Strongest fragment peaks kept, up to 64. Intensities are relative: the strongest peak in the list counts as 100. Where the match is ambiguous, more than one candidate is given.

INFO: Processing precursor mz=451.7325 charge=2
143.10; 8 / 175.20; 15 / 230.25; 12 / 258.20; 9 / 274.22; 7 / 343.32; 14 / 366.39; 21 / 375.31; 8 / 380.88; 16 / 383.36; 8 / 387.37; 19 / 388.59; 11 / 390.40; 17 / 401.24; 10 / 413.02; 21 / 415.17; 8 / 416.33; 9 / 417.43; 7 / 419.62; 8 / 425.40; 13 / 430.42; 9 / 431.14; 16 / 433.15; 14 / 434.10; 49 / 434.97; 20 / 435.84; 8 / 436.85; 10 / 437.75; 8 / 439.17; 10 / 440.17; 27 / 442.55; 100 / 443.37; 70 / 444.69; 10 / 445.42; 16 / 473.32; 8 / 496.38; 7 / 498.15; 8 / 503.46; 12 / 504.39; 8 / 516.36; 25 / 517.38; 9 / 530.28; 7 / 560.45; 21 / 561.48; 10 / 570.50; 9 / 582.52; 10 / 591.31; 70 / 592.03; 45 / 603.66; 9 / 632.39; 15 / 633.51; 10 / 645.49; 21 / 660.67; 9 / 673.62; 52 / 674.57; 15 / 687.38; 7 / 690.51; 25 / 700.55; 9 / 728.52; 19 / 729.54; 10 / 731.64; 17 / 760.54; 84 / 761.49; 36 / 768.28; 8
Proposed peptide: AADEELVR
Confidence: 0.99
Mods: none
Matched intensity: 32%
Backbone bonds with an ion: 6 of 7
Observed mass: 901.450 Da
Order taken from the database: none
Fragment ions:
143.10 b_2
175.20 y_1
230.25 a_3
258.20 b_3
274.22 y_2
380.88 y_6++
387.37 y_3
416.33 y_7++
442.55 prec-H2O++
516.36 b_5 or y_4
645.49 y_5
728.52 b_7
729.54 b_7 M+1
760.54 y_6
761.49 y_6 M+1

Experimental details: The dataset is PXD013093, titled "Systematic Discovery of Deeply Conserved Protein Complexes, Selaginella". Organism of origin: Selaginella moellendorffii. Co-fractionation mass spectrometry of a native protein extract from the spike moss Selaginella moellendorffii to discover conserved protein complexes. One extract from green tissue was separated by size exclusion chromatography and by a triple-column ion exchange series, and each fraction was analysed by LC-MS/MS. Sample details: run type: fraction series; material: green tissue; extract: native protein extract, size exclusion chromatography; fraction: SEC fraction 03. Proteins were cut into peptides with trypsin. Measurements were performed with Orbitrap Fusion Lumos as the instrument. Low-resolution MS/MS; allow 0.5 m/z on fragment masses.